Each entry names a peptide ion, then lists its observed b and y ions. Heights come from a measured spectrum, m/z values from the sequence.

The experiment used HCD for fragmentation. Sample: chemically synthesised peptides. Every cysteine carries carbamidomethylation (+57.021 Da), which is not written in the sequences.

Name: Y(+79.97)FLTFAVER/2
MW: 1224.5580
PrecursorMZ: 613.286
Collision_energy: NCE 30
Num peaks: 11
175.12 11 y1+
304.16 12 y2+
391.11 44 b2+
403.23 13 y3+
474.27 36 y4+
504.19 6 b3+
605.24 6 b4+
621.34 56 y5+
722.38 100 y6+
835.47 65 y7+
982.54 4 y8+

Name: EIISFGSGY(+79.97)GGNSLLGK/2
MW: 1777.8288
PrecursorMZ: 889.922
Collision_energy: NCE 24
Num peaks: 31
147.11 3 y1+
204.13 29 y2+
243.13 43 b2+
317.22 19 y3+
356.22 20 b3+
430.30 6 y4+
443.25 13 b4+
517.33 6 y5+
566.76 3 y11++
590.32 5 b5+
595.27 8 y12++
631.38 2 y6+
647.34 7 b6+
668.80 22 y13++
688.40 5 y7+
712.32 57 y14++
734.37 5 b7+
745.42 24 y8+
768.86 62 y15++
988.45 10 y9+
1034.42 4 b9+
1045.47 36 y10+
1132.50 31 y11+
1189.52 100 y12+
1262.51 2 b12+
1336.59 32 y13+
1349.54 2 b13+
1423.63 49 y14+
1462.62 3 b14+
1536.71 5 y15+
1575.71 5 b15+

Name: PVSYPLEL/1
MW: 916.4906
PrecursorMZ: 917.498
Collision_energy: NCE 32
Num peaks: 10
197.13 32 b2+
261.14 14 y2+
284.16 58 b3+
374.23 6 y3+
447.22 21 b4+
471.28 100 y4+
544.28 9 b5+
634.34 16 y5+
657.36 3 b6+
786.40 7 b7+

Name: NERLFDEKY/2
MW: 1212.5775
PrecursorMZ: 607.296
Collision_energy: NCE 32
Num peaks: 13
182.08 6 y1+
244.09 2 b2+
310.18 10 y2+
400.19 8 b3+
439.22 5 y3+
513.28 5 b4+
516.76 1 b8++
554.25 1 y4+
660.35 13 b5+
775.37 100 b6+
904.42 57 b7+
970.50 1 y7+
1032.51 8 b8+

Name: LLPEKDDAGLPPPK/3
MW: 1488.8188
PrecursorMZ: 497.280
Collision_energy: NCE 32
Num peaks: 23
147.11 6 y1+
171.11 2 y3++
219.64 16 y4++
227.18 23 b2+
244.17 19 y2+
341.22 40 y3+
438.27 100 y4+
470.24 22 b9++
519.28 13 y10++
551.36 1 y5+
575.31 1 b11++
583.81 4 y11++
608.38 7 y6+
623.84 2 b12++
632.33 71 y12++
679.41 5 y7+
688.87 2 y13++
794.44 5 y8+
811.42 5 b7+
909.47 12 y9+
939.48 2 b9+
1037.56 12 y10+
1166.61 3 y11+

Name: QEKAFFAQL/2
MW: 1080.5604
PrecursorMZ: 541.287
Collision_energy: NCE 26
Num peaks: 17
132.10 61 y1+
258.11 22 b2+
260.16 84 y2+
331.20 26 y3+
376.19 13 b6++
386.20 6 b3+
411.71 62 b7++
457.24 12 b4+
475.74 68 b8++
478.27 12 y4+
604.31 26 b5+
625.33 3 y5+
751.38 43 b6+
822.41 100 b7+
824.47 26 y7+
950.47 30 b8+
953.51 7 y8+

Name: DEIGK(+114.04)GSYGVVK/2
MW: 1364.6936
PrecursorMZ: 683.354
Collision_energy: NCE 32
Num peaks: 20
147.11 17 y1+
245.08 86 b2+
246.18 25 y2+
345.25 3 y3+
358.16 7 b3+
402.27 14 y4+
415.18 3 b4+
476.27 15 y8++
504.78 19 y9++
561.32 20 y10++
565.33 10 y5+
652.37 10 y6+
657.32 5 b5+
709.39 93 y7+
951.53 25 y8+
1008.55 100 y9+
1021.46 2 b9+
1120.53 4 b10+
1121.63 13 y10+
1219.60 2 b11+

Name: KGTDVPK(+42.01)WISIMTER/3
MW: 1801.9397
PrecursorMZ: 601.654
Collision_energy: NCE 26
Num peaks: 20
175.12 3 y1+
304.16 1 y2+
384.72 13 b7++
402.20 1 b4+
405.21 9 y3+
425.23 4 y7++
477.76 16 b8++
501.27 15 b5+
534.30 8 b9++
536.25 33 y4+
577.81 8 b10++
649.33 22 y5+
651.85 14 y10++
736.37 100 y6+
768.43 45 b7+
849.45 28 y7+
954.50 41 b8+
1035.53 14 y8+
1067.59 6 b9+
1154.62 3 b10+

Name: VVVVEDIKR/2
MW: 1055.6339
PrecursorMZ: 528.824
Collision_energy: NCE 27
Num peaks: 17
175.12 6 y1+
199.14 74 b2+
298.21 26 b3+
303.21 2 y2+
330.69 2 y5++
380.22 9 y6++
397.28 4 b4+
416.30 6 y3+
429.76 83 y7++
479.29 24 y8++
526.32 1 b5+
531.32 11 y4+
641.35 2 b6+
660.37 38 y5+
759.44 58 y6+
858.50 100 y7+
957.57 4 y8+

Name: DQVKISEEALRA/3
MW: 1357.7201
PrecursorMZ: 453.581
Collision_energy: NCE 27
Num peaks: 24
215.64 7 y4++
244.09 58 b2+
246.16 16 y2+
336.19 2 b6++
343.16 12 b3+
344.68 2 y6++
359.24 41 y3+
388.20 2 y7++
400.71 2 b7++
430.28 76 y4+
444.74 2 y8++
465.23 2 b8++
471.26 4 b4+
508.79 45 y9++
558.32 100 y10++
559.32 72 y5+
584.34 10 b5+
622.35 5 y11++
671.37 9 b6+
688.36 15 y6+
775.39 25 y7+
800.41 10 b7+
888.48 27 y8+
929.46 4 b8+

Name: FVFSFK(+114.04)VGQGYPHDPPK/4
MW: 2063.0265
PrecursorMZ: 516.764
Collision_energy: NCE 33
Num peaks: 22
147.11 6 y1+
244.17 15 y2+
247.14 20 b2+
341.22 100 y3+
345.68 5 y6++
394.21 2 b3+
455.72 1 y8++
456.25 4 y4+
481.24 2 b4+
548.26 6 y10++
593.30 4 y5+
597.80 4 y11++
606.64 1 y15+++
690.36 30 y6+
718.87 3 y12++
792.40 2 y13++
835.92 2 y14++
853.42 2 y7+
870.45 1 b6+
910.44 9 y8+
1095.52 7 y10+
1194.59 3 y11+

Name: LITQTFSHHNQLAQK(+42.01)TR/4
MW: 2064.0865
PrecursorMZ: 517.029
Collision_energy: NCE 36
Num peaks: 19
175.12 24 y1+
227.18 27 b2+
276.17 20 y2+
446.27 43 y3+
569.31 21 y9++
574.33 88 y4+
590.30 11 b10++
637.84 15 y10++
645.37 100 y5+
654.33 13 b11++
681.36 17 y11++
746.39 3 b13++
754.89 17 y12++
758.45 30 y6+
805.41 51 y13++
886.51 17 y7+
919.97 10 y15++
1000.55 33 y8+
1137.61 22 y9+

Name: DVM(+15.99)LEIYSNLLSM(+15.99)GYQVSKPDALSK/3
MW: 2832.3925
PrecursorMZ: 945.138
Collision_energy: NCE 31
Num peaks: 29
147.11 12 y1+
215.10 23 b2+
234.14 16 y2+
347.23 10 y3+
362.14 100 b3+
418.27 17 y4+
475.22 24 b4+
533.29 4 y5+
604.26 27 b5+
630.35 56 y6+
717.35 10 b6+
720.36 10 y13++
758.44 13 y7+
763.88 9 y14++
820.42 4 y15++
845.47 31 y8+
876.96 4 y16++
880.41 3 b7+
933.99 6 y17++
944.54 17 y9+
977.50 8 y18++
1059.03 12 y19++
1072.60 8 y10+
1115.57 8 y20++
1180.10 7 y21++
1235.66 4 y11+
1292.68 12 y12+
1526.75 10 y14+
1639.84 4 y15+